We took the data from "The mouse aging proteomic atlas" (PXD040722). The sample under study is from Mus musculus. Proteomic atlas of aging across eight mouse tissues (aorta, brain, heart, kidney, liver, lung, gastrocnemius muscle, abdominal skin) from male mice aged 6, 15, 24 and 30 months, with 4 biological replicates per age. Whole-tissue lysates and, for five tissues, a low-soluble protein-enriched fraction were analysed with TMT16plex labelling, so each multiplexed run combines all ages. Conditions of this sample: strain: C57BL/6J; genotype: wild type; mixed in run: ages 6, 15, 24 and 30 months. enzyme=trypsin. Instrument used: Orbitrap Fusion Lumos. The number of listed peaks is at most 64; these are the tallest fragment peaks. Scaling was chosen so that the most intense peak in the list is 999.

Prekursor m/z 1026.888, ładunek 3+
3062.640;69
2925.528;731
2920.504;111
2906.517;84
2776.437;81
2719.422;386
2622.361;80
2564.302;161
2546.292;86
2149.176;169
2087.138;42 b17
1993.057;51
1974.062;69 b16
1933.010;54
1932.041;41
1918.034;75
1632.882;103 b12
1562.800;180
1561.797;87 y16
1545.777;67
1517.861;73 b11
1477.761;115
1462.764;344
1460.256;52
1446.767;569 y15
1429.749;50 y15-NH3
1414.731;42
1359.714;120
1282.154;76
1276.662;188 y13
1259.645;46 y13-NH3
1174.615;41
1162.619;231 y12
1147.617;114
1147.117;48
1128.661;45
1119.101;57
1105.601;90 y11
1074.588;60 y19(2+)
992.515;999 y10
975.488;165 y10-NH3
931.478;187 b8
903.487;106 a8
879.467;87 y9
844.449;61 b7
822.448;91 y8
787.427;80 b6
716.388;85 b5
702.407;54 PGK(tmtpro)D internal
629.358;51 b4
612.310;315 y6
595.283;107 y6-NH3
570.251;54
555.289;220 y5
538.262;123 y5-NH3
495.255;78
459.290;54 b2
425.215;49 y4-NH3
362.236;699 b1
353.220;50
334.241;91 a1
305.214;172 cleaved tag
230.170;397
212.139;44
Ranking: {"(tmtpro)-GPP(ox)GSAGSPGK(tmtpro)DGLNGLP(ox)GPIGP(ox)P(ox)GPR": "65%", "(tmtpro)-GPP(ox)GSAGSPGK(tmtpro)DGLNGLP(ox)GPIGPP(ox)GP(ox)R": "5%"}
Too few site-determining ions to place the modification firmly.
Neutral mass: 3077.642 Da